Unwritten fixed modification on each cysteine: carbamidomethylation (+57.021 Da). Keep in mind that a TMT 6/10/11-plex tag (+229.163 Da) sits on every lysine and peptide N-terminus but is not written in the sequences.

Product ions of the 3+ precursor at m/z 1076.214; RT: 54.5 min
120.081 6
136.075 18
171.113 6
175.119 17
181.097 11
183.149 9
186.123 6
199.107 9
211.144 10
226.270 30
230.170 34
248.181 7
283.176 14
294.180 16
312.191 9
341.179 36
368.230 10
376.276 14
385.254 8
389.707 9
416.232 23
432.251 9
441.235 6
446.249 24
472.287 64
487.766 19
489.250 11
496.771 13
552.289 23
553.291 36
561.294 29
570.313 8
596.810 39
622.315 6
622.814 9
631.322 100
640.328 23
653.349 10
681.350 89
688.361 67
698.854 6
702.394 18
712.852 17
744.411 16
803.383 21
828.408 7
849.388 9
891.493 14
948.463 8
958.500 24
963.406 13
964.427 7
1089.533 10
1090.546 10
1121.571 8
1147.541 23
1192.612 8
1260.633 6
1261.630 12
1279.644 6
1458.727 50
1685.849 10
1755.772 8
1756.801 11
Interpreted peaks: 136.075: Y immonium; 171.113: PT-28 internal; 175.119: y1; 181.097: PT-18 internal; 183.149: PL-28 internal; 199.107: PT internal; 211.144: PL internal; 230.170: tag ion; 294.180: PLT-18 internal; 312.191: PLT internal; 341.179: b4^2; 368.230: y3-17; 385.254: y3; 389.707: b5^2; 416.232: b2; 441.235: PLTE internal; 446.249: b6^2; 472.287: y4; 487.766: b7-18^2; 496.771: b7^2; 552.289: b8-18^2; 553.291: b3; 561.294: b8^2; 596.810: b9^2; 631.322: b10-18^2; 640.328: b10^2; 681.350: b4; 688.361: y6; 712.852: b11-18^2; 803.383: y7; 828.408: b13^2; 891.493: b6; 963.406: y8; 1121.571: b8; 1147.541: y10; 1192.612: b9; 1260.633: y11; 1261.630: b10-18; 1279.644: b10; 1458.727: y13; 1685.849: y15
Top candidate: ADHQPLTEASYVNLPTIALCN(deam)TDSPLR (confidence 99%)
PTMs: deamidation on N21 | Formula: C137[13C]4H225N36[15N]O47S | Cleavages seen: 20 of 26 | Neutral mass: 3225.620 Da | Residues the ladder does not order: A1-D2, Y11-V12, P15-T16, A18-L19, T22-D23, P25-L26

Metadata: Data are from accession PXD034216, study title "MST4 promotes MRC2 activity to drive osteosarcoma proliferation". The sample analysed here came from Homo sapiens. Sample conditions: strain: SaOS-2; material: osteosarcoma cells; tmt mix: MST4 overexpression and empty vector control, three replicates each. Peptides were produced with trypsin as the protease. Fragmentation was carried out by HCD, with Orbitrap Fusion as the instrument.